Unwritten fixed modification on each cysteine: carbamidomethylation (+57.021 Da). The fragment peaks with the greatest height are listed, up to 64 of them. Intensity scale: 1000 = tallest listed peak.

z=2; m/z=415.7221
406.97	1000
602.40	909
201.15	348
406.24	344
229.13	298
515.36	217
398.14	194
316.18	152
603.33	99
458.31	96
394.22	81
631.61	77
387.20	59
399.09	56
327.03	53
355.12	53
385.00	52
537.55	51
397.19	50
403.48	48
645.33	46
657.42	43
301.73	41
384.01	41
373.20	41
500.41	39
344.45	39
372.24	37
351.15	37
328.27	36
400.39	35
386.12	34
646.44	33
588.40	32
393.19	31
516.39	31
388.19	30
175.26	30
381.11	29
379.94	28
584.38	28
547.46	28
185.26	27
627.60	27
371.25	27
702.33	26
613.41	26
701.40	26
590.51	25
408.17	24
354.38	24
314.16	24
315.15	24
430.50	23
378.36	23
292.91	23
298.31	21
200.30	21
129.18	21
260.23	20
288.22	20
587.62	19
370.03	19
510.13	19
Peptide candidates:
#1 DLSGPSVR | 90%
Molecular formula: C34H59N11O13
Theoretical neutral mass: 829.4294 Da
Precursor error: +0.3 ppm
Matched intensity: 59%
Backbone bonds with an ion: 4 of 7
Protein match: Branched chain amino acid ABC transporter, periplasmic amino acid-binding protein (MXAN_6665, Q1CXU1)
Location: 348-355
Observed mass: 829.430 Da
Residues whose order the peaks leave open: D1-L2, P5-V7
Fragment annotation:
406.97	1000 precursor-18^2
602.40	909 y6
201.15	348 a2
406.24	344 unknown
229.13	298 b2
515.36	217 y5
398.14	194 unknown
316.18	152 b3
603.33	99 y6 iso1
458.31	96 y4
394.22	81 unknown
631.61	77 unknown
387.20	59 unknown
399.09	56 unknown
327.03	53 unknown
355.12	53 unknown
385.00	52 unknown
537.55	51 unknown
397.19	50 unknown
403.48	48 unknown
645.33	46 unknown
657.42	43 unknown
301.73	41 unknown
384.01	41 unknown
373.20	41 b4
500.41	39 unknown
344.45	39 unknown
372.24	37 unknown
351.15	37 unknown
328.27	36 unknown
400.39	35 unknown
386.12	34 unknown
646.44	33 unknown
588.40	32 unknown
393.19	31 unknown
516.39	31 y5 iso1
388.19	30 unknown
175.26	30 y1
381.11	29 unknown
379.94	28 unknown
584.38	28 y6-18
547.46	28 unknown
185.26	27 unknown
627.60	27 unknown
371.25	27 unknown
702.33	26 unknown
613.41	26 unknown
701.40	26 unknown
590.51	25 unknown
408.17	24 unknown
354.38	24 unknown
314.16	24 unknown
315.15	24 unknown
430.50	23 unknown
378.36	23 unknown
292.91	23 unknown
298.31	21 unknown
200.30	21 unknown
129.18	21 unknown
260.23	20 unknown
288.22	20 a3
587.62	19 unknown
370.03	19 unknown
510.13	19 unknown

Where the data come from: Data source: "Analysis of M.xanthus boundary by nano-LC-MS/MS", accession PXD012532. Source organism: Myxococcus xanthus DK 1622. Sample details: strain: DK1622; material: colony cells from interaction zone; medium: CTT agar (1.5%); pairing: wild type with wild type (non-boundary); genotype: wild type. Digestion: trypsin. Instrument: LTQ Orbitrap Velos, CID. Fragment masses are of low resolution, good to about 0.5 m/z.